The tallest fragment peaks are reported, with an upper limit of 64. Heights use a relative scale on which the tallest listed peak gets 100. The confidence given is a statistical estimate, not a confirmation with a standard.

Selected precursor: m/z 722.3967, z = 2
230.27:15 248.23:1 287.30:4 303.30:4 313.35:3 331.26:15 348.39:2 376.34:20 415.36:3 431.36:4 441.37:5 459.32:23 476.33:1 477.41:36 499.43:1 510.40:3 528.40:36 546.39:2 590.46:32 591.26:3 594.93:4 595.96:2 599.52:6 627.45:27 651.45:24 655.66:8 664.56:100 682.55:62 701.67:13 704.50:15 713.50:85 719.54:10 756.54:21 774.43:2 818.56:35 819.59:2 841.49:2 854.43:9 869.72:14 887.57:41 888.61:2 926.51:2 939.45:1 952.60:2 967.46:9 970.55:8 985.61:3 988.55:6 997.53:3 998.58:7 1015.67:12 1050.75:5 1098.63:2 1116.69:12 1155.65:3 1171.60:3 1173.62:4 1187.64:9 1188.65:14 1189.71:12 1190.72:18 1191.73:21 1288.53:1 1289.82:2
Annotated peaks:
376.34  y1
477.41  y2
590.46  y3
719.54  y4
818.56  y5
985.61  y6
331.26  b1
459.32  b2
854.43  b5
967.46  b6
887.57  y6-H3PO4
1015.67  y7-H3PO4
441.37  b2-H2O
528.40  b3-H3PO4
627.45  b4-H3PO4
756.54  b5-H3PO4
970.55  b7-H3PO4
303.30  a1
431.36  a2
713.50  precursor-H2O++
819.59  y5 iso1
888.61  y6-H3PO4 iso1
Ranking:
* (+229.16)-TQS(+79.97)VEITK(+229.16) - 0.99
Formula: C54[13C]8H109N12[15N]2O22P | Mass error: +0.1 ppm | Explained intensity: 51% | Bond coverage: 7 of 7 | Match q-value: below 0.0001 | Species: Homo sapiens | Measured neutral mass: 1442.779 Da

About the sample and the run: This sample is of Homo sapiens origin. The study asks which protein expression and phosphorylation changes follow microtubule depolymerization by vincristine in G1-phase primary acute lymphoblastic leukemia cells. Elutriated G1 cells were treated with vehicle or vincristine for 12 h, with or without palbociclib pretreatment to block death induction, in biological triplicate and measured by TMT-multiplexed phosphoproteomics and total proteomics. Sample conditions: strain: ALL-5 primary acute lymphoblastic leukemia cells; material: cells (G1 phase, elutriated); health: acute lymphoblastic leukemia; medium: Iscove's Modified Dulbecco's Medium with supplements; extract: phosphopeptide enriched (TiO2 and Fe-NTA). Enzymatic digestion was performed using trypsin. Run on Orbitrap Fusion Lumos. Low-resolution MS/MS; allow 0.5 m/z on fragment masses.